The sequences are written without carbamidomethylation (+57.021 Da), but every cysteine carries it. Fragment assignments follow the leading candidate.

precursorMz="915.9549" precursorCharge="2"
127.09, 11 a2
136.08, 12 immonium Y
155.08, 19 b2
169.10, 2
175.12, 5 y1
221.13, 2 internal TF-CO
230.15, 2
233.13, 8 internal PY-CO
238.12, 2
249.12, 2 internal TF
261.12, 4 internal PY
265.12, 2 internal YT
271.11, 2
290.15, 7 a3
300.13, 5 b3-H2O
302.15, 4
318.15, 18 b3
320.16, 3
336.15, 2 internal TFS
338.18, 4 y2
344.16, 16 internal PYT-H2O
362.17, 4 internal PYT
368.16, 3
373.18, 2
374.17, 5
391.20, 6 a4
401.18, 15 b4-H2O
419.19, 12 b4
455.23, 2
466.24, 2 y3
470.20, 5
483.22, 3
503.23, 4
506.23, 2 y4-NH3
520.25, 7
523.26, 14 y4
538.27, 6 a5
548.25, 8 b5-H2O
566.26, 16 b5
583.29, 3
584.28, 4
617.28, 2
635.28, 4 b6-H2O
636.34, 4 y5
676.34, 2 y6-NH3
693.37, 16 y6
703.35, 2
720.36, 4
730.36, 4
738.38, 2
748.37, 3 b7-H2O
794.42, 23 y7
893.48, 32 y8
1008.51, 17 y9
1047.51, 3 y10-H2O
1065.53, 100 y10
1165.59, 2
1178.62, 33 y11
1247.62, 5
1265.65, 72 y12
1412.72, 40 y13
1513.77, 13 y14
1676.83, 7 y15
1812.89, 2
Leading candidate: GPYTFSIGDVTGLGQYR
Assignment confidence: confident, 99%
Alternatives: -
Mods: none; Monoisotopic mass: 1829.8948 Da; Intensity explained: 89%; Cleavages seen: 15 of 16

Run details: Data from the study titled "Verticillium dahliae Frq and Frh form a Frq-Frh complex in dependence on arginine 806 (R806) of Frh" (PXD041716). The sample under study is from Verticillium dahliae JR2. Sample details: strain: JR2; material: mycelium; medium: simulated xylem medium; time: 2 days; extract: GFP pull-down eluate. Protease for the digest: trypsin. The measurements were made on Q Exactive HF. Where isotope peaks gave a fragment's charge, it was converted to its singly charged m/z.